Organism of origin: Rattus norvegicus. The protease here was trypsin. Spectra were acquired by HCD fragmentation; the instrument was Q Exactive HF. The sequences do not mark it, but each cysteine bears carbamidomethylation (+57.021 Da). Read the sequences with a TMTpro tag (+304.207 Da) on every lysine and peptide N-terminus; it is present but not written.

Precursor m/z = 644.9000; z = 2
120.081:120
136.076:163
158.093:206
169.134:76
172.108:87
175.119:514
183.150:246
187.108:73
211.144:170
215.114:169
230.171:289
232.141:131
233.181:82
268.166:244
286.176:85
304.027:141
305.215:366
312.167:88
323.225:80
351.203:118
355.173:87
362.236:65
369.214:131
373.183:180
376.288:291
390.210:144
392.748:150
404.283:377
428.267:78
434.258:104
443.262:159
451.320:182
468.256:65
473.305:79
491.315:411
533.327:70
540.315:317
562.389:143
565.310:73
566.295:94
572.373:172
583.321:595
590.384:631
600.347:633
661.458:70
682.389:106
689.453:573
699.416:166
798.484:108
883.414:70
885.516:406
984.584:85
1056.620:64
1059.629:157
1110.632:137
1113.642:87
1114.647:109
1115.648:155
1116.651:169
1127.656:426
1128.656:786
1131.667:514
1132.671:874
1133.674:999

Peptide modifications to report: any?
No, none to report.

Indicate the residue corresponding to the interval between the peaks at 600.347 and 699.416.
Observed difference: 99.069. Matching residue: valine (V). Residue mass: 99.068.

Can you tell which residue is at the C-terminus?
Arginine, i.e. R.

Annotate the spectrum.
m/z 175.119: y1+
m/z 232.141: y2+
m/z 390.210: y4+
m/z 600.347: y6+
m/z 699.416: y7+
m/z 798.484: y8+
m/z 885.516: y9+
m/z 443.262: y9++
m/z 404.283: b1+
m/z 491.315: b2+
m/z 590.384: b3+
m/z 689.453: b4+
m/z 158.093: y1-NH3+
m/z 215.114: y2-NH3+
m/z 373.183: y4-NH3+
m/z 583.321: y6-NH3+
m/z 682.389: y7-NH3+
m/z 434.258: y9-H2O++
m/z 473.305: b2-H2O+
m/z 572.373: b3-H2O+
m/z 376.288: a1+
m/z 562.389: a3+
m/z 661.458: a4+
m/z 183.150: int(PL-CO)
m/z 187.108: int(SV)
m/z 211.144: int(PL)
m/z 268.166: int(PLG)
m/z 286.176: int(SVV)
m/z 369.214: int(PLGT)
m/z 305.215: cleaved tag

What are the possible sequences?
VSVVPLGTGR (99%)

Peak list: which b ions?
b1, b2, b3 and b4.

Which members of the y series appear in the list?
y1, y2, y4, y6, y7, y8 and y9.

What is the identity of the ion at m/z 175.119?
Peak at m/z 175.119, assigned y1+: the last residue (R), charge 1+.